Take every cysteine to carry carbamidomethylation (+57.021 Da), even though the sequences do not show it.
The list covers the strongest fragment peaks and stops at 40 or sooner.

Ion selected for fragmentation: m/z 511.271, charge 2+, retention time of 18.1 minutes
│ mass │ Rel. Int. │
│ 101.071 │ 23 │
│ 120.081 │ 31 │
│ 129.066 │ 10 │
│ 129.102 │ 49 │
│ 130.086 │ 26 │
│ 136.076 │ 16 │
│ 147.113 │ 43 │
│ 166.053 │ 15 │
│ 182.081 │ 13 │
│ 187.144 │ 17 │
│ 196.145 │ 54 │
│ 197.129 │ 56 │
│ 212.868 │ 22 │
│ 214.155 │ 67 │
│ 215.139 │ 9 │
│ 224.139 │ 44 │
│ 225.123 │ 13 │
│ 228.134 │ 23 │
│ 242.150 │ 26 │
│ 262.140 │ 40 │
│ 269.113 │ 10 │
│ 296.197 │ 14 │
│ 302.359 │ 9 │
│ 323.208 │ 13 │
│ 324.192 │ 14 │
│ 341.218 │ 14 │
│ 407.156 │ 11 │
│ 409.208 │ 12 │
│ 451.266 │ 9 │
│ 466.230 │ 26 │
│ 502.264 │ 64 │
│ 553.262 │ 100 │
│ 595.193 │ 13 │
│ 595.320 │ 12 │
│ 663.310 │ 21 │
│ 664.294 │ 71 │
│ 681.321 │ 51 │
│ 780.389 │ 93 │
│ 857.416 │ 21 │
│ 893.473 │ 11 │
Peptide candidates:
1. QLVQSGFDK | high, 99%
PTMs: none | Molecular formula: C45H72N12O15 | Theoretical neutral mass: 1020.5240 Da | Cleavages seen: 8 of 8 | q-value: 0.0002 | Observed mass: 1020.527 Da | Residues the ladder does not order: none
Ion assignments:
553.262: y_5
780.389: y_7
664.294: y_6-NH3
214.155: a_2
502.264: precursor-H2O²⁺
681.321: y_6
129.102: y_1-H2O
224.139: b_2-H2O
147.113: y_1
262.140: y_2
120.081: immonium F
466.230: y_4
242.150: b_2
130.086: y_1-NH3
228.134: VQ internal
101.071: a_1
857.416: b_8-H2O
663.310: y_6-H2O
324.192: b_3-NH3
341.218: b_3
225.123: b_2-NH3
323.208: b_3-H2O
595.320: b_6-H2O
409.208: y_3
893.473: y_8
407.156: SGFD internal
451.266: b_4-H2O

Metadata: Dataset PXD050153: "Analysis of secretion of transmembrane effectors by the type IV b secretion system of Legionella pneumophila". Source organism: Legionella pneumophila. Proteins were cut into peptides with trypsin. Spectra from Q Exactive, fragmentation method HCD.